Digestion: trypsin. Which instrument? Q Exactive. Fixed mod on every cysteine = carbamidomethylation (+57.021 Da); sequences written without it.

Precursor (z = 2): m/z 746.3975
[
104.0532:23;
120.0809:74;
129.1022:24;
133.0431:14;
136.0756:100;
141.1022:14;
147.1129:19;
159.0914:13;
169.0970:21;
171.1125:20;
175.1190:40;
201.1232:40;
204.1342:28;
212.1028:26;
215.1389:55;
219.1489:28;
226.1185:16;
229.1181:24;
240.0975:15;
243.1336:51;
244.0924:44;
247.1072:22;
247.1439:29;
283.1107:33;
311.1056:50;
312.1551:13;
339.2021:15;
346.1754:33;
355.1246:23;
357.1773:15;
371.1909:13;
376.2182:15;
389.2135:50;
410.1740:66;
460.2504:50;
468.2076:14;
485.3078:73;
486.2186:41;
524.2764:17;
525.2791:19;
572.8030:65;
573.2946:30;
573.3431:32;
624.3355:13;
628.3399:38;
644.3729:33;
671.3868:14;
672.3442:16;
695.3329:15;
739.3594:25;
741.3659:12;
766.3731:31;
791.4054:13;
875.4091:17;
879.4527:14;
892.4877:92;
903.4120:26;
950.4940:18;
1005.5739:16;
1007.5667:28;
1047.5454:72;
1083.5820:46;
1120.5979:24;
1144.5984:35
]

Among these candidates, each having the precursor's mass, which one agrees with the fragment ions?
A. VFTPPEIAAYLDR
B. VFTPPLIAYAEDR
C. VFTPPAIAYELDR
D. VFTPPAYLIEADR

Chosen: C (VFTPPAIAYELDR).

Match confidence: very strong
Fragment assignments: 175.1190 y1; 695.3329 y5; 766.3731 y6; 879.4527 y7; 950.4940 y8; 1047.5454 y9; 524.2764 y9 2+; 1144.5984 y10; 572.8030 y10 2+; 247.1439 b2; 219.1489 a2; 346.1754 internal-FTP; 120.0809 immonium F; 136.0756 immonium Y
Apparently also in the isolation window: LEQDIFTALAGQGK, 2+, precursor 745.90. Ions: 147.1129 y1; 204.1342 y2; 243.1336 b2; 371.1909 b3; 389.2135 y4; 460.2504 y5; 486.2186 b4; 644.3729 y7; 892.4877 y9; 1005.5739 y10; 1120.5979 y11